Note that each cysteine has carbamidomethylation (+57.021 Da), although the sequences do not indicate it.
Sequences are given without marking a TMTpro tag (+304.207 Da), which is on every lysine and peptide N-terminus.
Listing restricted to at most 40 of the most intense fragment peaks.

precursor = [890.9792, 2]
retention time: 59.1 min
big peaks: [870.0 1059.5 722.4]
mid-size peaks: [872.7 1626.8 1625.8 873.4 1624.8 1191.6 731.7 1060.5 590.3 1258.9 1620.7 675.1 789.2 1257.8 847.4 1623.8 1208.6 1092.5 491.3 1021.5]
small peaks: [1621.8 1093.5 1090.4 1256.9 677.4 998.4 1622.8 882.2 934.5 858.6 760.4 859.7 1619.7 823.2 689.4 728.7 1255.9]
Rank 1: STNDSVLAVGFNPR
Confidence: 90%
Modified residues: only the fixed ones
Elemental formula: C71[13C]7H126N20[15N]2O25
Mass error: -0.1 ppm
Bond coverage: 5 of 13
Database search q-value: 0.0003
Source protein: Echinoderm microtubule-associated protein-like 3 (EML3, Q32P44)
Position in protein: 403-416
Organism: Homo sapiens
Precursor neutral mass: 1779.944 Da
Order taken from the database: S1-D4, S5-V6, G10-R14
Annotated peaks: 689.4 is y6, 760.4 is y7, 873.4 is y8, 1059.5 is y10, 722.4 is b4, 1021.5 is b7, 1092.5 is b8, 1191.6 is b9, 590.3 is b3-NH3 or y5, 882.2 is parent-H2O++, 1060.5 is y10 isotope, 1093.5 is b8 isotope

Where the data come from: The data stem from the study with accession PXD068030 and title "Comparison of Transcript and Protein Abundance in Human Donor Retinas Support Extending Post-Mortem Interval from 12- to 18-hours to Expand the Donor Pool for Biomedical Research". The sample was sourced from Homo sapiens. Experimental condition: material: retina (macular punch inferior to fovea); mixed in multiplex: post-mortem interval 12 h and 18 h, 7 donors; fraction: high pH fraction 23% acetonitrile. Digestion: trypsin. Instrument: Orbitrap Eclipse; fragmentation: CID. Fragment m/z values are accurate only to about 0.5.